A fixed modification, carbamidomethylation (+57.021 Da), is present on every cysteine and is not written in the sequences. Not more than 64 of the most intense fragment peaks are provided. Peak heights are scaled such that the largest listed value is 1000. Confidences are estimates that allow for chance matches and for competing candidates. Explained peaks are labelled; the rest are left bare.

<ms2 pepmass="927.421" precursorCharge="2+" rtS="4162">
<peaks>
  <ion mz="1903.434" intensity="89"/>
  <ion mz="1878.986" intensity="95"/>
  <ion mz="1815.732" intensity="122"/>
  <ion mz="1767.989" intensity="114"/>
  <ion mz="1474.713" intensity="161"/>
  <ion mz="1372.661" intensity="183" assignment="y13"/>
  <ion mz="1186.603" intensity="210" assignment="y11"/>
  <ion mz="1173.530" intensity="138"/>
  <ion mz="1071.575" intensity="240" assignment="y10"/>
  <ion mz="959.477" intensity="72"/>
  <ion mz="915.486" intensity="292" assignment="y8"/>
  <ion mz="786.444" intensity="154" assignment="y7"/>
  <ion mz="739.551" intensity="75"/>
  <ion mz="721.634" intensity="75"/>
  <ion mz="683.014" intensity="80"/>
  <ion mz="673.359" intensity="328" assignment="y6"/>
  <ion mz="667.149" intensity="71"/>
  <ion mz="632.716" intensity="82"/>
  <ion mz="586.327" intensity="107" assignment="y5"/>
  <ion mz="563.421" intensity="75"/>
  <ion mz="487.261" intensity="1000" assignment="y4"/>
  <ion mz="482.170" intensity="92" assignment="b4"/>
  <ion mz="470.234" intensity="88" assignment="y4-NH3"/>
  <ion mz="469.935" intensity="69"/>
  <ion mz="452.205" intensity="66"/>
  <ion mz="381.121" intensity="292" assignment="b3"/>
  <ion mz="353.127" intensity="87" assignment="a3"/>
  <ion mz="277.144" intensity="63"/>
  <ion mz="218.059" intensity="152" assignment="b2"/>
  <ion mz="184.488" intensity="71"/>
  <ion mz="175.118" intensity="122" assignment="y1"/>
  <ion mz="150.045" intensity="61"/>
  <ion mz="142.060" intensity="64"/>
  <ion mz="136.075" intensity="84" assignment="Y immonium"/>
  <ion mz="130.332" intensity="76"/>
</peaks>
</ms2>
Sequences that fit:
1. CGYTGEDGVEISVPQSR, confident, 99%
Mods: only the fixed ones
Elemental formula: C76H120N22O30S
Calculated monoisotopic mass: 1852.8261 Da
Matched intensity: 67%
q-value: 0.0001
Species: Sparus aurata
Precursor neutral mass: 1852.827 Da
Residues whose order the peaks leave open: C1-G2, G5-E6, G8-V9, P14-S16

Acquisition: The sample was taken from Sparus aurata. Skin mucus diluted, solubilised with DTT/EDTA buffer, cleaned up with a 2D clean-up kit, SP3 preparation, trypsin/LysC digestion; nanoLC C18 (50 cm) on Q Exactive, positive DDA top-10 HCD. The sample: material: skin mucus; treatment: hypoxia. Peptides were produced with trypsin as the protease. Instrument = Q Exactive.